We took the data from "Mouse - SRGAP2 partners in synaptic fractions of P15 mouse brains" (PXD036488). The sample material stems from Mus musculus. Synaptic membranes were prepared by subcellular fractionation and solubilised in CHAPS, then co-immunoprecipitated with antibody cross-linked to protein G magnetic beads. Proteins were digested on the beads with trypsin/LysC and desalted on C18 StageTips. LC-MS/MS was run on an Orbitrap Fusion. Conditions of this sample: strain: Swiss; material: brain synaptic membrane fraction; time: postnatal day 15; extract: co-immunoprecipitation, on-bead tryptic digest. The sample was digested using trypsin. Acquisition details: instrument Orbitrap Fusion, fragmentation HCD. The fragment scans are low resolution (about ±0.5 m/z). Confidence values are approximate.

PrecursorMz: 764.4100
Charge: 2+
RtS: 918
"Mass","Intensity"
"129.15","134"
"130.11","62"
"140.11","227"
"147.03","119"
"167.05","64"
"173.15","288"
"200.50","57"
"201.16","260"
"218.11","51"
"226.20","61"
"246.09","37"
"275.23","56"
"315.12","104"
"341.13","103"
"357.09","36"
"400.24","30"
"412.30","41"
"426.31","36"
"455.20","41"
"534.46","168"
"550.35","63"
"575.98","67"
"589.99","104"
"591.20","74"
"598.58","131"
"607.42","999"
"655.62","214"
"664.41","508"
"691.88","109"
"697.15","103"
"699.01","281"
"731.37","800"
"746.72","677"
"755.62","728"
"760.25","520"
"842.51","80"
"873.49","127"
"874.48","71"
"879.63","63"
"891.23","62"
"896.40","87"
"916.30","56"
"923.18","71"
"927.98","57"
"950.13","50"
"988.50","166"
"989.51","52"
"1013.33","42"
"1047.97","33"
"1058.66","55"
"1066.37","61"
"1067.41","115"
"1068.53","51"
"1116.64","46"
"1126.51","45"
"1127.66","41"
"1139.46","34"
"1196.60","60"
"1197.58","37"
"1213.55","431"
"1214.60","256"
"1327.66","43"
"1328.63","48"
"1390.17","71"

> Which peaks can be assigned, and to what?
147.03 is y1 +K, 275.23 is y2 +K, 760.25 is y6, 873.49 is y7 +I, 988.50 is y8 +D, 1116.64 is y9 +Q, 1213.55 is y10 +P, 607.42 is y10²⁺, 1327.66 is y11 +N, 664.41 is y11²⁺, 201.16 is b2 +SL, 315.12 is b3 +N, 412.30 is b4 +P, 896.40 is b8, 1139.46 is b10 +EN, 129.15 is y1-H2O, 1196.60 is y10-NH3, 598.58 is y10-H2O²⁺, 173.15 is a2, 755.62 is precursor-H2O²⁺, 874.48 is y7+i, 989.51 is y8+i, 1197.58 is y10-NH3+i, 1214.60 is y10+i

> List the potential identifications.
SLNPQDIKENNKK
Confidence: 0.99

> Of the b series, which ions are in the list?
b2, b3, b4, b8 and b10.

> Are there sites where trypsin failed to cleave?
Missed cleavages: 2; C-terminal to K8 and K12.

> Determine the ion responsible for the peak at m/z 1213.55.
m/z 1213.55 = y10; the last 10 residues (PQDIKENNKK), charge 1+.